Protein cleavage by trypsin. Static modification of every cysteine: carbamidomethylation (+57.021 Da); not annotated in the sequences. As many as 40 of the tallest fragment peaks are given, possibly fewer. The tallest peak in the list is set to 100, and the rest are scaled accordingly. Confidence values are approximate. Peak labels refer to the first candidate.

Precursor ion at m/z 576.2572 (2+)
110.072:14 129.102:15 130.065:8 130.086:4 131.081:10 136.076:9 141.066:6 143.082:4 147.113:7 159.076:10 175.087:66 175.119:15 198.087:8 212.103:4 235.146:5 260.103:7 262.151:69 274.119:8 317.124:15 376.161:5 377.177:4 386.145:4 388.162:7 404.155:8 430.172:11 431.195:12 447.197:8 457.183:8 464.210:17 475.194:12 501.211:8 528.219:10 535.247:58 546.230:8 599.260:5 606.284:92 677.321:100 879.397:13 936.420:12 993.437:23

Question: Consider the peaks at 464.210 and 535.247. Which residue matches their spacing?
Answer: Difference 71.037, in line with alanine (A) (residue mass 71.037).

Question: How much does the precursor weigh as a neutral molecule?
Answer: First m/z − 1.00728, then × 2: 1150.500 Da.

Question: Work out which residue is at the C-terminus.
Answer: Arginine [R].

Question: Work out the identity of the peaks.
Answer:
mz,ion
175.119,y1
262.151,y2
377.177,y3
464.210,y4
535.247,y5
606.284,y6
677.321,y7
879.397,y8
936.420,y9
993.437,y10
159.076,b2
475.194,b5
546.230,b6
431.195,y8-18^2+
141.066,b2-18
198.087,b3-18
457.183,b5-18
528.219,b6-18
599.260,b7-18
131.081,a2
447.197,a5
143.082,internal AA
260.103,internal GW(+15.99)
274.119,internal W(+15.99)A
317.124,internal GGW(+15.99)
388.162,internal GGW(+15.99)A
404.155,internal SGGW(+15.99)

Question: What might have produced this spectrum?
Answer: ASGGW(+15.99)AAASDSR
Confidence: 90%

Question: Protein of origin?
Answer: Glutathione hydrolase 1 proenzyme (Ggt1, Q60928), residues 549 to 560.